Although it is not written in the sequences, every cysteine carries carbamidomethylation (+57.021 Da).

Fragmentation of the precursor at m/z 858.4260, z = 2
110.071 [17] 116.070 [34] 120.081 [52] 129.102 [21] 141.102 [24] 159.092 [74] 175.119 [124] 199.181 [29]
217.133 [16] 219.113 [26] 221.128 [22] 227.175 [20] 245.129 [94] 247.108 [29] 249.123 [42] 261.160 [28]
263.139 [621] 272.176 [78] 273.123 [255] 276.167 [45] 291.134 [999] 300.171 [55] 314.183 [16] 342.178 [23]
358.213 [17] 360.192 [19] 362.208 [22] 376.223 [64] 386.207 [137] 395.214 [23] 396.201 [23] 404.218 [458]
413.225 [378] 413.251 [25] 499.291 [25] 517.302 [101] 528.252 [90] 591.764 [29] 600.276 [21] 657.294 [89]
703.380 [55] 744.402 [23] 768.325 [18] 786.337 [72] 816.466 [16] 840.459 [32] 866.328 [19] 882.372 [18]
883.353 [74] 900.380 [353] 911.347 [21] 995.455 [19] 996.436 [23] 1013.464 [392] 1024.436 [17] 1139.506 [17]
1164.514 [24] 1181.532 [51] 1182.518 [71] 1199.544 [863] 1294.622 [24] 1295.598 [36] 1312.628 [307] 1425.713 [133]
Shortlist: {"[Acetyl]-TFLIWINEEDHTR": 0.99}
Elemental formula: C78H114N20O24
Bond coverage: 11 of 12
Protein match: Creatine kinase S-type, mitochondrial (CKMT2, P17540)
Position in protein: 258-270
Organism: Homo sapiens
Measured neutral mass: 1714.837 Da
Order not shown by the fragments: T1-F2
Assigned peaks:
110.071	H immonium
116.070	a1
120.081	F immonium
159.092	W immonium
175.119	y1
199.181	int(LI-28)
227.175	int(LI)
261.160	int(FL)
263.139	a2
272.176	int(IW-28)
273.123	b2-18
276.167	y2
291.134	b2
300.171	int(IW)
376.223	a3
386.207	b3-18
395.214	y3-18
396.201	y3-17
404.218	b3
413.225	y3
499.291	b4-18
517.302	b4
528.252	y4
591.764	y9-17^2+
600.276	y9^2+
657.294	y5
703.380	b5
768.325	y6-18
786.337	y6
816.466	b6
882.372	y7-18
883.353	y7-17
900.380	y7
995.455	y8-18
996.436	y8-17
1013.464	y8
1181.532	y9-18
1182.518	y9-17
1199.544	y9
1294.622	y10-18
1295.598	y10-17
1312.628	y10
1425.713	y11

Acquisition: The sample was taken from Homo sapiens. Sample conditions: clinical group: histologically normal; time: adult; material: heart; extract: SDS-PAGE gel protein fractionation; method: gel fractionation, LTQ Orbitrap Elite; fraction: 14. Digest: trypsin. Fragmentation technique: HCD.